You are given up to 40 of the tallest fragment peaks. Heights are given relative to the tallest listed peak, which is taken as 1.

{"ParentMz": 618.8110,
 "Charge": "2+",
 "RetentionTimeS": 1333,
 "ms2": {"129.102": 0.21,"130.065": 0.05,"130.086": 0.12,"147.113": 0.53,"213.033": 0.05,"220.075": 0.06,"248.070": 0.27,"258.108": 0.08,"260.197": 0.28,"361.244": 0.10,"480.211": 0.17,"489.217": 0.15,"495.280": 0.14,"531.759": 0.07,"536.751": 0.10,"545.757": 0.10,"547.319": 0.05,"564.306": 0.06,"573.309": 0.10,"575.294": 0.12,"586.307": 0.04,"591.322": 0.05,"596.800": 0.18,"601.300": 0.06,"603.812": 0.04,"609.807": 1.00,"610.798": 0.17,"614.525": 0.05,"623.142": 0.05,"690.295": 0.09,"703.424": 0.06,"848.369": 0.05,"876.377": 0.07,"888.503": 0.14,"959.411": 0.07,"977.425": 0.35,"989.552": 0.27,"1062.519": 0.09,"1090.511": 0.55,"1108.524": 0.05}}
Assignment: SC(cam)TGQRWTIK
Assignment confidence: 99%
Could also be: n/a
Modified residues: carbamidomethylation on C2
Calculated mass: 1235.6081 Da
Matched intensity: 81%
Cleavages seen: 8 of 9
Neutral mass: 1235.607 Da
Stretches of unproven order: G4-Q5
Peak identities:
- 129.102: y_1-H2O
- 130.086: y_1-NH3
- 147.113: y_1
- 220.075: a_2
- 248.070: b_2
- 260.197: y_2
- 361.244: y_3
- 480.211: b_8-H2O²⁺
- 489.217: b_8²⁺
- 495.280: y_8²⁺
- 536.751: b_9-H2O²⁺
- 545.757: b_9²⁺
- 547.319: y_4
- 575.294: y_9²⁺
- 609.807: parent-H2O²⁺
- 690.295: b_6
- 703.424: y_5
- 876.377: b_7
- 888.503: y_7
- 959.411: b_8-H2O
- 977.425: b_8
- 989.552: y_8
- 1062.519: a_9
- 1090.511: b_9

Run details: Sample conditions: run type: standard. Fragmentation = HCD. The sample consists of synthetic peptides.